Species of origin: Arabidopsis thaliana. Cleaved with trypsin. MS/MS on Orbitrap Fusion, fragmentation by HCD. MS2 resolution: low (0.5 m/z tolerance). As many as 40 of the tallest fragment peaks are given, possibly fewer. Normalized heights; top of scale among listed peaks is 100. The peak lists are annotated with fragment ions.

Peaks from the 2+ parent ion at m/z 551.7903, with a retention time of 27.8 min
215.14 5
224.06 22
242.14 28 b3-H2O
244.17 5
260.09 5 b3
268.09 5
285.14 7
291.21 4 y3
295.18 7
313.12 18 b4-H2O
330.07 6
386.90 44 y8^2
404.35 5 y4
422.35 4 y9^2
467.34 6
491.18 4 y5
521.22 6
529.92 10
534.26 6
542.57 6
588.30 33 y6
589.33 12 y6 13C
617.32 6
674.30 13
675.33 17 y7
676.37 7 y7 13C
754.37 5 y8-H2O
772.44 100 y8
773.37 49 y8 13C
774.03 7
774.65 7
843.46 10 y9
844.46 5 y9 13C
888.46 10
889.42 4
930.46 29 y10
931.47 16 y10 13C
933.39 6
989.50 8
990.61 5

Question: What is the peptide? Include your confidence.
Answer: ATSAPSPSLGSK
Reliability: firm, 99%

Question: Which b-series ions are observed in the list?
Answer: b3.

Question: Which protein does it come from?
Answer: (thale cress) hypothetical protein (AXX17_At3g07450, A0A384LA38), residues 28 to 39.

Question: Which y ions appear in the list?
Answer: y3, y4, y5, y6, y7, y8, y9 and y10.